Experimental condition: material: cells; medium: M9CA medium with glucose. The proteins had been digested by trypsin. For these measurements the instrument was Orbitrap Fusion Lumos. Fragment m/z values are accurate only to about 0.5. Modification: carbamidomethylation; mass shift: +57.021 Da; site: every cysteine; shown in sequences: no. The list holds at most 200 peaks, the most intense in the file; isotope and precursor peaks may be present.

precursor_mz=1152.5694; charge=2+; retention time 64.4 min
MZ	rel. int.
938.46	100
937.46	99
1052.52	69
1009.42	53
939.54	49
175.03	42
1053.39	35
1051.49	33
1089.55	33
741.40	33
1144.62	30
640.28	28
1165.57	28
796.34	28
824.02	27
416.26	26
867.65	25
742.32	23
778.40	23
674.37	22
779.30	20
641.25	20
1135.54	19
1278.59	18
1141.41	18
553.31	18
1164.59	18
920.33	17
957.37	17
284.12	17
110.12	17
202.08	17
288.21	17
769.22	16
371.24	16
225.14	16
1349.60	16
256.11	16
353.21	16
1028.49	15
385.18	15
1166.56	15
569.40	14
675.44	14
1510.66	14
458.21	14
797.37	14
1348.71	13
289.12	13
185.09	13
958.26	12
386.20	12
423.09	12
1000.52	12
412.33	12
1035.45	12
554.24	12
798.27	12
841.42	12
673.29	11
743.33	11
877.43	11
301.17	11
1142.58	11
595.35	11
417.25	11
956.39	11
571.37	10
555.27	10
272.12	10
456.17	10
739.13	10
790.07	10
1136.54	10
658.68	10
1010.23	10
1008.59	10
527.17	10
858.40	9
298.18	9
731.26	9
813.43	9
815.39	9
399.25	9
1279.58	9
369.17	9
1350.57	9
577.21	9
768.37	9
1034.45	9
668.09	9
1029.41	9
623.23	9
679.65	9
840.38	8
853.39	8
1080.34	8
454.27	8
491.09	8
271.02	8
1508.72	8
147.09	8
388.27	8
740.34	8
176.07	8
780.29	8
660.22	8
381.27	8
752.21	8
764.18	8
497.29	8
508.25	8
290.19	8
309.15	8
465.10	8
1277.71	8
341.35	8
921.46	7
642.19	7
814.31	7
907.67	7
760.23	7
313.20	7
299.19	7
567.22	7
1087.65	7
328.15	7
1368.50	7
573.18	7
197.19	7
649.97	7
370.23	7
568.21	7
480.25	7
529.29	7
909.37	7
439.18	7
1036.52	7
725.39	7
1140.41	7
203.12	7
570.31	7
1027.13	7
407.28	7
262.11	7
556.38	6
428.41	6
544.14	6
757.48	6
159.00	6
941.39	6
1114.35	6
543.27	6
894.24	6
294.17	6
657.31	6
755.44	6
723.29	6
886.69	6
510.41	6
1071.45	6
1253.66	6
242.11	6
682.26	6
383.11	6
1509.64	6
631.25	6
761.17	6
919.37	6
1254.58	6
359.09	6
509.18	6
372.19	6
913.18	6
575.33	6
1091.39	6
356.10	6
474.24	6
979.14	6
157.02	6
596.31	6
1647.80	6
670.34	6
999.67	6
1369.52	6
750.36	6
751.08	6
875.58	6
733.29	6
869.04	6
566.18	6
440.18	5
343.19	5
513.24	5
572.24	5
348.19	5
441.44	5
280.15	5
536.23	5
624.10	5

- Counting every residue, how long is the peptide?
  20 residues.

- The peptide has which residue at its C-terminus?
  That is arginine (R).

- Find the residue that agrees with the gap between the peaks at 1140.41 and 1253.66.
  The match is leucine or isoleucine (L/I): gap 113.25, residue mass 113.08.

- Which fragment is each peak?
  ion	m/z
y1	175.03
y2	288.21
y3	416.26
y4	553.31
y5	640.28
y6	741.40
y7	840.38
y8	937.46
y9	1051.49
y10	1164.59
y11	1277.71
y12	1348.71
y13	1508.72
y17^2	1008.59
y18^2	1052.52
b2	202.08
b5	572.24
b7	796.34
b8	956.39
b10	1140.41
b11	1253.66
y1-H2O	157.02
y4-NH3	536.23
y5-NH3	623.23
y6-H2O	723.29
y9-NH3	1034.45
b2-NH3	185.09
b3-H2O	271.02
b3-NH3	272.12
b4-NH3	369.17
b12-H2O	1349.60
b15-NH3	1647.80
a5	544.14
a6	631.25
a7	768.37
b9-H2O or b18^2	1009.42
imm. H	110.12
imm. W	159.00
b7 isotope	797.37
b11 isotope	1254.58
y13 isotope	1509.64

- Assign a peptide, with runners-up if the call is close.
  SNSPWSHCALLNPVTSHQLR 99%